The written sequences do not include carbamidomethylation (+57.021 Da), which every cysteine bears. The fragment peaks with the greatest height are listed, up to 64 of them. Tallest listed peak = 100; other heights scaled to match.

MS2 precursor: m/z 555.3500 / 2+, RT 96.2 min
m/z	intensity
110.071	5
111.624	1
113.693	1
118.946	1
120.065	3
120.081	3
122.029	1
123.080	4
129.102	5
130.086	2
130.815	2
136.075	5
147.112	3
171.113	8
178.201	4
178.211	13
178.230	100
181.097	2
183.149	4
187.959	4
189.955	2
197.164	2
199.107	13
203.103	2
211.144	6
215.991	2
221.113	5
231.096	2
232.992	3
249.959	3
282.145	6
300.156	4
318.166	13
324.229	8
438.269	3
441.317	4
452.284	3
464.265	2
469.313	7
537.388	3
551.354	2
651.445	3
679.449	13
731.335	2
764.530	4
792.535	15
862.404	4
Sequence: KLNLPILPTT
Confidence: confident, 99%
Modifications: none
Formula: C52H92N12O14
Theoretical neutral mass: 1108.6856 Da
Error: -0.1 ppm
Matched intensity: 26%
Backbone bonds with an ion: 5 of 9
Residues the ladder does not order: K1-L4, P5-I6
Peak assignments: b7 (792.535); b6 (679.449); y3 (318.166); internal LPI (324.229); b4 (469.313); y2 (221.113); y3-H2O (300.156); a4 (441.317); internal LNLP (438.269); b4-NH3 (452.284); y1 (120.065); y2-H2O (203.103)

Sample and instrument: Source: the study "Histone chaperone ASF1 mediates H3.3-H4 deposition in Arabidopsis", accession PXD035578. Biological source: Arabidopsis thaliana. The study asks whether the Arabidopsis histone chaperone ASF1 works with the HIRA (H3.3) or CAF-1 (H3.1) deposition pathway. Immunoprecipitation-mass spectrometry of tagged ASF1A and ASF1B from inflorescences identified interacting proteins, alongside genetic, chromatin and transcriptomic analyses of asf1 mutants. Experimental condition: strain: Col-0; method: IP-MS, 140 min gradient, Orbitrap. The enzyme used for digestion was trypsin. For these spectra the fragmentation method was HCD.